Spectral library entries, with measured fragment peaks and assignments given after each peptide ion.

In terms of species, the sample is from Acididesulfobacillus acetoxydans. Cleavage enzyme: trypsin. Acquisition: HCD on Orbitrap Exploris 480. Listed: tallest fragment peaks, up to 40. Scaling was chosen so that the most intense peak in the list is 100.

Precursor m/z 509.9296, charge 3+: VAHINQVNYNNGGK
101.071;4[imm. Q] 110.072;4[imm. H] 120.081;6
129.102;5[y1-H2O] 136.077;5[imm. Y] 141.103;11
147.114;3[y1] 169.098;13 199.181;21
227.177;7 261.158;3[y3] 276.668;7
301.159;3 308.172;6[b3] 315.157;3
318.188;4 332.183;6[b6²⁺] 350.695;3
359.208;9 364.690;13 375.201;5[y4]
387.685;8 396.689;100 421.260;4[b4]
466.210;4 489.245;9[y5] 535.301;9[b5]
542.333;3 552.329;6 560.281;6
624.280;29 631.319;5 652.309;12[y6]
663.364;23[b6] 695.317;25 728.374;16
749.327;9[y7-NH3] 766.352;27[y7] 792.371;29
802.359;5
P(correct): 0.99